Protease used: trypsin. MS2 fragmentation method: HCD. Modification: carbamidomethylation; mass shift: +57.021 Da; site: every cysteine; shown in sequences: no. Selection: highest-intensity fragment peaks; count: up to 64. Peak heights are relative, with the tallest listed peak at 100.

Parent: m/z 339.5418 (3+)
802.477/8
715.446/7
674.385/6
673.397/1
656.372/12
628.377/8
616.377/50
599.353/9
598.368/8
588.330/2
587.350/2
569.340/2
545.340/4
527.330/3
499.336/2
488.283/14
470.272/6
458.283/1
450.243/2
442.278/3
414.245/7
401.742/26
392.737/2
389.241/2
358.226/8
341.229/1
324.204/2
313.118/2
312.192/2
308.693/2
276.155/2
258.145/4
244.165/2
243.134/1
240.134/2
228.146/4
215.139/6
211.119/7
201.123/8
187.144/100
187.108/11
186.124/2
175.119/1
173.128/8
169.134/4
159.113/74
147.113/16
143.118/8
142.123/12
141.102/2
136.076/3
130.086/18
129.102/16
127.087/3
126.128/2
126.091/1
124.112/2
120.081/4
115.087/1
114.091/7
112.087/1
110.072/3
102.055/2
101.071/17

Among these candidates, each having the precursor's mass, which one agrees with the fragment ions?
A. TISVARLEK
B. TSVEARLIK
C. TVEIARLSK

The answer is A. Compare the matched b and y ions: 13 for A, 3 for B and 3 for C.

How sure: confident
Assigned peaks:
| m/z | ion |
|---|---|
| 102.055 | Imm-E |
| 112.087 | Imm-R-NH3 |
| 129.102 | y1-H2O |
| 130.086 | y1-NH3 |
| 147.113 | y1 |
| 159.113 | int. SV-CO |
| 173.128 | int. IS-CO |
| 187.108 | int. SV |
| 187.144 | a2 |
| 201.123 | int. IS |
| 215.139 | b2 |
| 228.146 | int. AR |
| 243.134 | int. LE |
| 258.145 | y2-H2O |
| 276.155 | y2 |
| 308.693 | y5^2 |
| 341.229 | int. ARL |
| 358.226 | y6^2 |
| 389.241 | y3 |
| 392.737 | y7-H2O^2 |
| 401.742 | y7^2 |
| 414.245 | int. SVAR |
| 458.283 | y8^2 |
| 470.272 | int. ARLE |
| 527.330 | y4-H2O |
| 545.340 | y4 |
| 598.368 | y5-H2O |
| 599.353 | y5-NH3 |
| 616.377 | y5 |
| 628.377 | b6 |
| 715.446 | y6 |
| 802.477 | y7 |